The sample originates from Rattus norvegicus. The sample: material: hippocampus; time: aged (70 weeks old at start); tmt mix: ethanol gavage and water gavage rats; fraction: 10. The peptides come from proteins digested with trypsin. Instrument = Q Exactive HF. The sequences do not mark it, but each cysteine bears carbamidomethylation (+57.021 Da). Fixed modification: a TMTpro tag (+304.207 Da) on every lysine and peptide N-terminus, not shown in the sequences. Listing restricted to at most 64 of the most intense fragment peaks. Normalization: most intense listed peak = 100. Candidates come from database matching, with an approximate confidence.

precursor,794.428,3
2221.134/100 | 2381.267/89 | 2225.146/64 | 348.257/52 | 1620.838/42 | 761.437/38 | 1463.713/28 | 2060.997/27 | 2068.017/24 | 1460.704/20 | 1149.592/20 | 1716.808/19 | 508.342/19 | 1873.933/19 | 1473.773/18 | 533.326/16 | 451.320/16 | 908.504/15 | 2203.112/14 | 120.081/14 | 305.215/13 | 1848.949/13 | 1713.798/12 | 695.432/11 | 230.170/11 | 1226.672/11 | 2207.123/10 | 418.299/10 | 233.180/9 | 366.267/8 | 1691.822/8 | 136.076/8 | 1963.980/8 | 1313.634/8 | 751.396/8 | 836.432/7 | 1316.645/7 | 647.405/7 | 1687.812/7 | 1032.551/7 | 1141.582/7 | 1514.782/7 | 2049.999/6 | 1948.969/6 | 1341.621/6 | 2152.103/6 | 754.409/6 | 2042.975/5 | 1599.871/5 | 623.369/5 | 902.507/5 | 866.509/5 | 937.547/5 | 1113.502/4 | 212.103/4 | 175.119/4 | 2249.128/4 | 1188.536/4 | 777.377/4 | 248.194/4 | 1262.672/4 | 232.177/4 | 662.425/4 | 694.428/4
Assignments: nothing assigned
Matches: no reliable match
Observed mass: 2380.262 Da